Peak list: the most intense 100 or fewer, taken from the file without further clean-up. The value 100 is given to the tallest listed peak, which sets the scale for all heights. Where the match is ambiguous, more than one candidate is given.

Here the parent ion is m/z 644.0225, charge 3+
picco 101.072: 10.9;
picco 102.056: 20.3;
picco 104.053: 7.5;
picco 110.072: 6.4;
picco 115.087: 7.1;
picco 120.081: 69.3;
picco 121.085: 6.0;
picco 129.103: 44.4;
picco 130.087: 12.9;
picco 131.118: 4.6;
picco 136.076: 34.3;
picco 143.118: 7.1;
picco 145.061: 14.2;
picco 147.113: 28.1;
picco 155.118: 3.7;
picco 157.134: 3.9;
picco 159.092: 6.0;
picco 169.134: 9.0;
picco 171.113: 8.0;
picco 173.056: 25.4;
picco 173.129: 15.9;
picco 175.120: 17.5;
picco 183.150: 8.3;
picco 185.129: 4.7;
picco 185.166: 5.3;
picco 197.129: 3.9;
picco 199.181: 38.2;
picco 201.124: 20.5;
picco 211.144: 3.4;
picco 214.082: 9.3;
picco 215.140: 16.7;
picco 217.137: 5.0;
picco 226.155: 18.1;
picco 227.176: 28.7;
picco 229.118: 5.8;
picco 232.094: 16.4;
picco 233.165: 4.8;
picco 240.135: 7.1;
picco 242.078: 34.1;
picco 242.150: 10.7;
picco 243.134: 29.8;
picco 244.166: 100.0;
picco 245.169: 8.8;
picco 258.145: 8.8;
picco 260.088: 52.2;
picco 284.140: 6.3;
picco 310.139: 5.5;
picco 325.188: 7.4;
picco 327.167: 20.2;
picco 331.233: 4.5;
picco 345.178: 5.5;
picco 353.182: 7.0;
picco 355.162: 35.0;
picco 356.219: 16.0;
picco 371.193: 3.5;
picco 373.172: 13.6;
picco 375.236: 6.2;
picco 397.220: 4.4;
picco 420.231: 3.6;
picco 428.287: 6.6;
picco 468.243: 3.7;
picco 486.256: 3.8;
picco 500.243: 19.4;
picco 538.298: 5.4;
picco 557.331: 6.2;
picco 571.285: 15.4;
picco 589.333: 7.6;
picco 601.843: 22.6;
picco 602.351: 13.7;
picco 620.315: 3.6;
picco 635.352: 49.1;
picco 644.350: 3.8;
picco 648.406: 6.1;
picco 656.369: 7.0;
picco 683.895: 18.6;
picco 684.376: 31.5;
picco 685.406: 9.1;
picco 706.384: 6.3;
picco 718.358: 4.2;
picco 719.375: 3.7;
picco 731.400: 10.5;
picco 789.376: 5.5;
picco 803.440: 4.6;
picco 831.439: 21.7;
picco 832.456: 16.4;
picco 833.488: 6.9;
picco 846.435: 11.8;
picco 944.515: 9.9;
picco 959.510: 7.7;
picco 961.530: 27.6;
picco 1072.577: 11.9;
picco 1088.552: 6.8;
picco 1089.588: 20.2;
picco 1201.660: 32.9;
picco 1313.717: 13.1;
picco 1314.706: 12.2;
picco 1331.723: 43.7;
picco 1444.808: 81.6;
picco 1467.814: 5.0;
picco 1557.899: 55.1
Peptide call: DGSLLLELQEFKEALPK 50% / DGSLLIELQEFKEALPK 50%
The sequence fits with Ile and with Leu.
Observed mass: 1929.046 Da
Labelled peaks (top candidate):
* 147.113 = y1
* 244.166 = y2
* 428.287 = y4
* 557.331 = y5
* 961.530 = y8
* 1089.588 = y9
* 601.843 = y10++
* 1331.723 = y11
* 1444.808 = y12
* 1557.899 = y13
* 173.056 = b2
* 260.088 = b3
* 373.172 = b4
* 486.256 = b5
* 129.103 = y1-H2O
* 130.087 = y1-NH3
* 226.155 = y2-H2O
* 944.515 = y8-NH3
* 1072.577 = y9-NH3
* 1313.717 = y11-H2O
* 242.078 = b3-H2O
* 355.162 = b4-H2O
* 468.243 = b5-H2O
* 145.061 = a2
* 232.094 = a3
* 345.178 = a4
* 157.134 = AL-CO internal
* 173.129 = SL-CO internal
* 183.150 = LP-CO internal
* 185.129 = AL internal
* 199.181 = LL-CO internal
* 201.124 = SL internal
* 211.144 = LP internal
* 215.140 = LE-CO internal
* 227.176 = LL internal
* 240.135 = KE-H2O internal
* 242.150 = LQ internal
* 243.134 = LE internal
* 258.145 = KE internal
* 353.182 = ELQ-H2O internal
* 356.219 = LLE internal
* 371.193 = ELQ internal
* 101.072 = Imm-Q
* 102.056 = Imm-E
* 120.081 = Imm-F
* 121.085 = Imm-F iso1
* 245.169 = y2 iso1

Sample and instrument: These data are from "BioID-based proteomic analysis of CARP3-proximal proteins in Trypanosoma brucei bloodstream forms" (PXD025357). This one is from Trypanosoma brucei. Conditions of this sample: material: cells; time: bloodstream form. Enzyme: trypsin. Instrument = Q Exactive. Charge deconvolution was applied to those fragments whose charge was readable.